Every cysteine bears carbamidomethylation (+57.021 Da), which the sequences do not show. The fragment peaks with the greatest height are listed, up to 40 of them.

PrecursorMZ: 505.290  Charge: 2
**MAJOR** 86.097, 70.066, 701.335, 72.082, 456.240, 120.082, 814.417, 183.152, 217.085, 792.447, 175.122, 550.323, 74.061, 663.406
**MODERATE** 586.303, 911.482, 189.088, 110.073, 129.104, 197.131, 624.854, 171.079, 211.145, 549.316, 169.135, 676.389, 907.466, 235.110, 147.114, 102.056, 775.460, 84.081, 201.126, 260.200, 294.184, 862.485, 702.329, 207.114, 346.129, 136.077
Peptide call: FSVTTVDLK
Confidence: 80%
Annotation: 86.10 = imm. L/I; 72.08 = imm. V; 120.08 = imm. F; 74.06 = imm. T; 129.10 = y1-18; 676.39 = y6; 235.11 = b2; 147.11 = y1; 775.46 = y7; 84.08 = imm. K-17; 260.20 = y2; 862.49 = y8; 207.11 = a2

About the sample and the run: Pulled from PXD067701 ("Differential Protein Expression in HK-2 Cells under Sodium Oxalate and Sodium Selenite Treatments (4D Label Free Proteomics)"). The sample under study is from Homo sapiens. The protease used was trypsin. Note that the data were acquired on Q Exactive with HCD fragmentation.